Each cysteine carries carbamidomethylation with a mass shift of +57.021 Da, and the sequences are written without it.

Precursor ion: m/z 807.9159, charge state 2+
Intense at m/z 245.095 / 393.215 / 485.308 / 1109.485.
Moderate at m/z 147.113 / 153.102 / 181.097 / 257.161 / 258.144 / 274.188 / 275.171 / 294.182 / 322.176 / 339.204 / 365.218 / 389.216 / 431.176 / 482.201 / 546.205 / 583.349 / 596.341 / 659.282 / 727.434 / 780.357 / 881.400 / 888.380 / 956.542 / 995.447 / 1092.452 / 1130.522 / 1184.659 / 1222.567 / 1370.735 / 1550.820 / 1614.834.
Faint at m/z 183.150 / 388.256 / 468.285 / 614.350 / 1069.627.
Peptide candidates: {"PM(ox)WDLTQLEPIQK": 0.95, "P(ox)MWDLTQLEPIQK": 0.05}
The fragments leave the site open.
Chemical formula: C73H115N17O22S; Mass error: +3.0 ppm; Bonds covered: 10 of 12; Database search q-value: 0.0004; Source protein: RNA helicase (LOC113496527, A0A7E5VTW0); Position in protein: 189-201; Protein's organism: Trichoplusia ni; Observed mass: 1613.817 Da
Explained peaks, taking the likeliest candidate: 147.113 = y1, 275.171 = y2, 388.256 = y3, 485.308 = y4, 614.350 = y5, 727.434 = y6, 956.542 = y8, 1069.627 = y9, 1184.659 = y10, 1370.735 = y11, 245.095 = b2, 431.176 = b3, 546.205 = b4, 659.282 = b5, 1130.522 = b9, 257.161 = y2-H2O, 258.144 = y2-NH3, 468.285 = y4-NH3, 596.341 = y5-H2O, 181.097 = b2-CH4SO, 482.201 = b4-CH4SO, 339.204 = internal-PIQ

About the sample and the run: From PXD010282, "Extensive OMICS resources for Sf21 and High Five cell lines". Organisms in this study: Spodoptera frugiperda and Trichoplusia ni. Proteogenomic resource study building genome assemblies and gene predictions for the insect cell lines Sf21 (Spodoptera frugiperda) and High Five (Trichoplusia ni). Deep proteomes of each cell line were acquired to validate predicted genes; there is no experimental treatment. Conditions of this sample: strain: High Five; material: cells; extract: tryptic peptides, high pH reversed-phase prefractionated; method: MaxQuant Andromeda peak list, HCD FTMS. The peptides come from proteins digested with trypsin. Fragment peaks have been charge-reduced to 1+ wherever their charge could be determined.